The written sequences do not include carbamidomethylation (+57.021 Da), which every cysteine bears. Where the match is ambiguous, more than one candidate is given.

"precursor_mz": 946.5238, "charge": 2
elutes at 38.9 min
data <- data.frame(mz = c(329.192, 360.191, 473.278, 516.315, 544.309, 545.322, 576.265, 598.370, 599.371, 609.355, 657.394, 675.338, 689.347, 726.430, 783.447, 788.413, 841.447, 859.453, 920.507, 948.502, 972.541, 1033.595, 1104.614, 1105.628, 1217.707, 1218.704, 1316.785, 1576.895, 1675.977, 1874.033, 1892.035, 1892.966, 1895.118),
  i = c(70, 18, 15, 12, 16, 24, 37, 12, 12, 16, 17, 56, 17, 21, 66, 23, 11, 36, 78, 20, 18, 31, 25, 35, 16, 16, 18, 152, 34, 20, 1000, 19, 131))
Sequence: TDVPYVIALHGGAGVIPGR
Estimated probability: 0.99
Mods: none | Elemental formula: C86H138N24O24 | Theoretical neutral mass: 1891.0316 Da | Precursor error: +0.8 ppm | Share of listed intensity explained: 86% | Observed mass: 1891.033 Da
Identified fragments:
329.192  y3
360.191  int(VPY)
473.278  int(PYVI)
544.309  y12-NH3(2+)
576.265  b5
598.370  y6
609.355  y13(2+)
657.394  int(PYVIAL)
675.338  b6
726.430  y8
783.447  y9
788.413  b7
841.447  b8-H2O
859.453  b8
920.507  y10
972.541  b9
1033.595  y11
1104.614  y12
1217.707  y13
1218.704  y13 isotope
1316.785  y14
1576.895  y16
1675.977  y17
1892.035  precursor

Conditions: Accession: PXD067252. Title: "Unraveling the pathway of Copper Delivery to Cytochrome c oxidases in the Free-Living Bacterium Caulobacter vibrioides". The biological source of the sample is Caulobacter vibrioides NA1000. Sample conditions: strain: NA1000; material: whole cells. Digest: trypsin. Data were collected on timsTOF Pro.